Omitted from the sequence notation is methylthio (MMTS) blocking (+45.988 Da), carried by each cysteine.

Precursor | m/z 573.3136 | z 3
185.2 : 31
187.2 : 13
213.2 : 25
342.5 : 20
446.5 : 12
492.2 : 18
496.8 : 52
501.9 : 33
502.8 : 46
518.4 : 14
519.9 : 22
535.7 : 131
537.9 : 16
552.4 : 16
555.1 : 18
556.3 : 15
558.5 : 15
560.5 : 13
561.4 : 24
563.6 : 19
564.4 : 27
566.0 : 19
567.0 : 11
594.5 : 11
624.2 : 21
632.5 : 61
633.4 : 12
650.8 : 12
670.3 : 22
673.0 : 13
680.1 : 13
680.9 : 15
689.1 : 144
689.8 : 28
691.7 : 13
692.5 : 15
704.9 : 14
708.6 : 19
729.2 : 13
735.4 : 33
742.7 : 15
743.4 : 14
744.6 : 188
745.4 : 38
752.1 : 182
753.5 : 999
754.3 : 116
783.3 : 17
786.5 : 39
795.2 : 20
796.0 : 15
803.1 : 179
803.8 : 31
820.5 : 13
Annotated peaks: 185.2 is a(2); 213.2 is b(2); 501.9 is y(8)-18(2+); 535.7 is y(13)(3+); 632.5 is y(10)(2+); 689.1 is y(11)(2+); 735.4 is y(6); 744.6 is y(12)-18(2+); 753.5 is y(12)(2+); 786.5 is b(13)(2+); 803.1 is y(13)(2+)
ID: IVEIDKERPAWFSK (very high)
Chemical formula: C80H124N20O22 | Calculated mass: 1716.9199 Da | Precursor error: -0.5 ppm | Source protein: Large ribosomal subunit protein bL32m (BEMITA_LOCUS8337, A0A9P0ADL6) | Residues: 166-179 | Species: Bemisia tabaci | Residues the ladder does not order: D5-R8, P9-S13

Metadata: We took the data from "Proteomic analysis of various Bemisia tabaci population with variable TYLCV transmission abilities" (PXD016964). In terms of species, the sample is from Bemisia tabaci. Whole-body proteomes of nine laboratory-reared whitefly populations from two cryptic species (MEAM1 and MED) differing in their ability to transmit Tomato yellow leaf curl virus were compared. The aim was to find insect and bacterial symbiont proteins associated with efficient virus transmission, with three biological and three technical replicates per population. Digestion: trypsin. The measurements were made on LTQ Orbitrap Velos. Expect fragment mass errors of up to 0.5 m/z.